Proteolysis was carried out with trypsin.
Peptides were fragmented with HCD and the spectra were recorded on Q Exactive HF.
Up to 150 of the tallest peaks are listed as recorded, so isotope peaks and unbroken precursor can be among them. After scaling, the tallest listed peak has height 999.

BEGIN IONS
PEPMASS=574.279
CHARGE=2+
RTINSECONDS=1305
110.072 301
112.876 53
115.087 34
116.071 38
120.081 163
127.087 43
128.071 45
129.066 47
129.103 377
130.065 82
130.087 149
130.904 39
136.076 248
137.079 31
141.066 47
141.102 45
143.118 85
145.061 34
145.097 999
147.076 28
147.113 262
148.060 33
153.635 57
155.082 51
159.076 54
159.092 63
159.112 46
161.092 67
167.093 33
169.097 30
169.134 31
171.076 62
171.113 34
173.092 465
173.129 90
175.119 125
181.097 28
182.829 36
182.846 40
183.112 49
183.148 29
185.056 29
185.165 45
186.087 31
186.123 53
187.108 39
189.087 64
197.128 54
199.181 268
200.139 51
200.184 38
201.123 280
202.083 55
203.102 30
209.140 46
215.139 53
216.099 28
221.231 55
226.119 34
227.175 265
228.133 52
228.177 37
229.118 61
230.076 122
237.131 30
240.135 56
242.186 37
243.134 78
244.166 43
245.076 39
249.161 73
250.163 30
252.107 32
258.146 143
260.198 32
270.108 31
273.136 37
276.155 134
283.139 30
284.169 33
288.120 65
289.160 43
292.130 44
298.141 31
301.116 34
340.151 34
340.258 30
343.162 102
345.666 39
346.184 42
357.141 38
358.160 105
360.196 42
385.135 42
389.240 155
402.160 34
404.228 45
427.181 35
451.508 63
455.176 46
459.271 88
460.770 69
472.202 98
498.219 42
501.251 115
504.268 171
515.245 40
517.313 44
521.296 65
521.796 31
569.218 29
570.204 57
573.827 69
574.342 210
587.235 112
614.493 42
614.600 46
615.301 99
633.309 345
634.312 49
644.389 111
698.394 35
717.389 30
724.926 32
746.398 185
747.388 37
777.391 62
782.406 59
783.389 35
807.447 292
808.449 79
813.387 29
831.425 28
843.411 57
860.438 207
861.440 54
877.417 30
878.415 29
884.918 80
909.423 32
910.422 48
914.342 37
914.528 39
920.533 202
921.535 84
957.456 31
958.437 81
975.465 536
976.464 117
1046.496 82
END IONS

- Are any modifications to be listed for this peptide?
  No modifications to list.

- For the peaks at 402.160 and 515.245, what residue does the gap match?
  A gap of 113.085 fits leucine or isoleucine (L/I), residue mass 113.084.

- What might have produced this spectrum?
  TADNLEDIEK
Match confidence: 99%
Other candidates: none

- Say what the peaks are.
  y(1)-H2O 129.103; y(1)-NH3 130.087; a(2) 145.097; y(1) 147.113; b(2)-H2O 155.082; b(2) 173.092; y(2)-H2O 258.146; b(3)-H2O 270.108; y(2) 276.155; b(3) 288.120; ADN internal 301.116; LED-H2O internal 340.151; DNL internal 343.162; LED internal 358.160; b(4)-NH3 385.135; y(3) 389.240; b(4) 402.160; DNLE internal 472.202; b(5)-NH3 498.219; y(4) 504.268; b(5) 515.245; y(5)-H2O 615.301; y(5) 633.309; y(5) M+1 634.312; y(6) 746.398; y(7)-NH3 843.411; y(7) 860.438; y(7) M+1 861.440; y(8)-H2O 957.456; y(8)-NH3 958.437; y(8) 975.465; y(8) M+1 976.464; y(9) 1046.496

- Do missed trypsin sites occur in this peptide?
  There are none.

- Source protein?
  Protein PBDC1 homolog (YPL225W, Q08971), residues 8 to 17.